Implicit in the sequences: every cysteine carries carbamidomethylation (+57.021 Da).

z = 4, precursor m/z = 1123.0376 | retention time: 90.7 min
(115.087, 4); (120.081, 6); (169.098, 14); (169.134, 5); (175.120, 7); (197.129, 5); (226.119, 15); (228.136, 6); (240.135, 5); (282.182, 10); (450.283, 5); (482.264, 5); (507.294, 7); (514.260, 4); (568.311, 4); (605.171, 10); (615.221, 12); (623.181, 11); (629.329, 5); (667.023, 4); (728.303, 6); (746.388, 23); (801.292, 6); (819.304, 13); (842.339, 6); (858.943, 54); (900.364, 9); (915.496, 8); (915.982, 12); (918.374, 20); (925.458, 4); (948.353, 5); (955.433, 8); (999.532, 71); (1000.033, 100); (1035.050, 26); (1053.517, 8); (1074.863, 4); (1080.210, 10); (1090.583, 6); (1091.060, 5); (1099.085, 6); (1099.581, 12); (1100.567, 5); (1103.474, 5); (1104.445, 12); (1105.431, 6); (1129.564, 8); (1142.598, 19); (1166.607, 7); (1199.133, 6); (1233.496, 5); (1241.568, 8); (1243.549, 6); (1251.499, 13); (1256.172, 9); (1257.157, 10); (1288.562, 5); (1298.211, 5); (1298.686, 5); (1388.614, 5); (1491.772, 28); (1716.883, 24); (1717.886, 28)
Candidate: EMDSCPVVGEFPCQNDINLSQAPALPQPEVIQNMTEFKR (99%)
Modifications: only the fixed ones | Formula: C192H302N52O64S4 | Mass error: +7.9 ppm | Cleavages seen: 19 of 38 | Protein's organism: Homo sapiens | Residues the ladder does not order: E1-C5, P6-V7, G9-E10, P12-I17, P23-A24, P26-Q27, P28-V30, N33-E36, F37-K38
Peak annotations: [(175.120, "y1 +R"), (450.283, "y3 +FK"), (925.458, "y7"), (1053.517, "y8 +Q"), (1166.607, "y9 +I"), (1491.772, "y12 +PEV"), (746.388, "y12 2+"), (1716.883, "y14 +PQ"), (858.943, "y14 2+"), (915.496, "y15 2+ +L"), (999.532, "y17 2+ +PA"), (1035.050, "y18 2+ +A"), (1099.085, "y19 2+ +Q"), (1142.598, "y20 2+ +S"), (1199.133, "y21 2+ +L"), (1256.172, "y22 2+ +N"), (1080.210, "y28 3+"), (623.181, "b5"), (819.304, "b7 +PV"), (918.374, "b8 +V"), (1104.445, "b10 +GE"), (1251.499, "b11 +F"), (1090.583, "y19-NH3 2+"), (605.171, "b5-H2O"), (801.292, "b7-H2O"), (900.364, "b8-H2O"), (1233.496, "b11-H2O"), (169.098, "internal AP"), (169.134, "internal PV-CO"), (197.129, "internal PV"), (226.119, "internal PQ"), (228.136, "internal IN"), (240.135, "internal APA"), (282.182, "internal PAL"), (482.264, "internal PVVGE"), (507.294, "internal PALPQ"), (615.221, "internal PCQND"), (629.329, "internal PVVGEF"), (728.303, "internal PCQNDI"), (120.081, "F immonium"), (1000.033, "y17 2+ 13C"), (1099.581, "y19 2+ 13C"), (1717.886, "y14 13C")]

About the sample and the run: This one is from Homo sapiens. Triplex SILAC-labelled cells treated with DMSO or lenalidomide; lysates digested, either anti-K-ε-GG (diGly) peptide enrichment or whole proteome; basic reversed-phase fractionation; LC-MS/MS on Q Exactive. Experimental condition: extract: whole proteome; method: triplex SILAC (light/medium/heavy), basic reversed-phase fractionation, Q Exactive; silac mix: light DMSO, medium lenalidomide 1 uM, heavy lenalidomide 10 uM; fraction: 13. Cleavage enzyme: trypsin. Fragmented by HCD.